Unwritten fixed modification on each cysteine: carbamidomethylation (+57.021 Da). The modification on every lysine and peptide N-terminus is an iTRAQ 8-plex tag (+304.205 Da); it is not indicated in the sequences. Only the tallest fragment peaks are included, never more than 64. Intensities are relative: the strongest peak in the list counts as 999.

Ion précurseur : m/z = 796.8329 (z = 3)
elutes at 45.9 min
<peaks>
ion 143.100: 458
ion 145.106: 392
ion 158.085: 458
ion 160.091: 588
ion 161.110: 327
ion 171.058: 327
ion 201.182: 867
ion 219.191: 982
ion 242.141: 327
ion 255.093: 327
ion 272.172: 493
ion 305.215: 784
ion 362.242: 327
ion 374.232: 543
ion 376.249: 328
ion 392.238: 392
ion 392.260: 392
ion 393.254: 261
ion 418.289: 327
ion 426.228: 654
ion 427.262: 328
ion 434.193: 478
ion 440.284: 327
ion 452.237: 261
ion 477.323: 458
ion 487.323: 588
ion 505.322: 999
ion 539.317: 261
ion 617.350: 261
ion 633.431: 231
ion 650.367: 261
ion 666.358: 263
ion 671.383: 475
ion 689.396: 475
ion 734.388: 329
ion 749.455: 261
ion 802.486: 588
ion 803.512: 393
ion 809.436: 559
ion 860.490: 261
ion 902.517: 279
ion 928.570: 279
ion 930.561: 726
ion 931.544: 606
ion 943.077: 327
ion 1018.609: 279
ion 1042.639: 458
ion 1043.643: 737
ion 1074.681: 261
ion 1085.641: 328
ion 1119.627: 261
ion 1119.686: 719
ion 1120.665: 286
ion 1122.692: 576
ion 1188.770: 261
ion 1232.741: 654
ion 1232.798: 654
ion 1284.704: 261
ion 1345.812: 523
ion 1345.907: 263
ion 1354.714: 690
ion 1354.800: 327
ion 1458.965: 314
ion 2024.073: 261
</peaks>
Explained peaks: 272.172 (y2), 1018.609 (y6), 1119.686 (y7), 1232.741 (y8), 1345.812 (y9), 392.238 (b1), 505.322 (b2), 689.396 (b4), 802.486 (b5), 930.561 (b6), 1043.643 (b7), 487.323 (b2-18), 477.323 (a2), 539.317 (int(PSLQI))
Sequence: SLPSLQILLTNTKVPR (prob. 0.90)
Molecular formula: C94[13C]14H190N28[15N]2O29
Precursor mass error: +1.8 ppm
Source protein: Mevalonate kinase (Mvk, Q9R008)
Position in protein: 226-241
Protein's organism: Mus musculus
Observed mass: 2387.477 Da

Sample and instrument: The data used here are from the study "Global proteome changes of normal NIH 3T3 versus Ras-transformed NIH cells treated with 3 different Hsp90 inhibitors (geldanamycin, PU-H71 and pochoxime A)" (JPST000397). Sample source (organism): Mus musculus. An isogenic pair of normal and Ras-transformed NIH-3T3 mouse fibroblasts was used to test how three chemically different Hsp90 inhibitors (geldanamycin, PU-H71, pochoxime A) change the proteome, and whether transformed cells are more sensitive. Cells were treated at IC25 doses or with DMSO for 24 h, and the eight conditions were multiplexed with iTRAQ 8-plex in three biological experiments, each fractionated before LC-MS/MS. Experimental condition: material: cultured fibroblast cells; time: 24 h treatment; medium: DMEM with 10% fetal bovine serum; mixed in run: normal NIH-3T3 and Ras-transformed NIH-3T3 cells treated with vehicle (DMSO), geldanamycin, PU-H71 or pochoxime A. Protease used: trypsin. Mass spectrometer: TripleTOF 5600.